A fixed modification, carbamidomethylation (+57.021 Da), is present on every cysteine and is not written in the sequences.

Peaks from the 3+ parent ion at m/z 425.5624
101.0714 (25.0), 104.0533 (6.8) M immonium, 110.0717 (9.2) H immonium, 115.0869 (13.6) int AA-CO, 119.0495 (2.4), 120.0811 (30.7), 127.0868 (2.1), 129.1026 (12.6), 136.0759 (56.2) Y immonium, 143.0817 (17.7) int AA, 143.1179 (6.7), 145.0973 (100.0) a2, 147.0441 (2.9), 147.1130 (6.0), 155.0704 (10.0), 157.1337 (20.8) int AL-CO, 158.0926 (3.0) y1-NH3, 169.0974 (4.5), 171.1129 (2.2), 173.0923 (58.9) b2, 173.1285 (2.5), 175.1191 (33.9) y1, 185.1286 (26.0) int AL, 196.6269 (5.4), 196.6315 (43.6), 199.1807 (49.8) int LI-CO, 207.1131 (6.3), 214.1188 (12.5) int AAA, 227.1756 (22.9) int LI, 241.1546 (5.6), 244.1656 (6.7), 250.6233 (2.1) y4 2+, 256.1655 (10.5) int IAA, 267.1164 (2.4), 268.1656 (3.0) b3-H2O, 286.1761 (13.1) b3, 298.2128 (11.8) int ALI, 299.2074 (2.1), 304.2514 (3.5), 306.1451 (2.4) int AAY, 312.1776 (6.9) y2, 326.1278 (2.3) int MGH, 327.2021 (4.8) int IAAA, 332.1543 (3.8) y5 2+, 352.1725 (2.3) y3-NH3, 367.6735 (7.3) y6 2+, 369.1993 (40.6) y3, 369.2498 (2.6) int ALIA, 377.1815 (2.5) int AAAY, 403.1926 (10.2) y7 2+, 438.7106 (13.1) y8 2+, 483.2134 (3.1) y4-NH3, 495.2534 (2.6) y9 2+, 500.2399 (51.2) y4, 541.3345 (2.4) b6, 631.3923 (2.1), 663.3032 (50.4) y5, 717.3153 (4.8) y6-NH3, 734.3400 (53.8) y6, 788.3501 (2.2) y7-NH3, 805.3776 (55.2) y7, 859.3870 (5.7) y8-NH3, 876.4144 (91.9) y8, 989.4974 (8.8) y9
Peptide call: TALIAAAYMGHR, very strong
Error: +4.1 ppm | Share of listed intensity explained: 83% | Protein: Ankyrin repeat domain-containing protein 50 (ANKRD50, Q9ULJ7) | Position in protein: 679-690 | Taxon: Homo sapiens | Order not fixed by the main ion series: T1-A2

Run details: Derived from Homo sapiens. Experimental condition: strain: HEK293; material: cells; fraction: 05. Proteins were cut into peptides with trypsin. Fragmentation technique: HCD.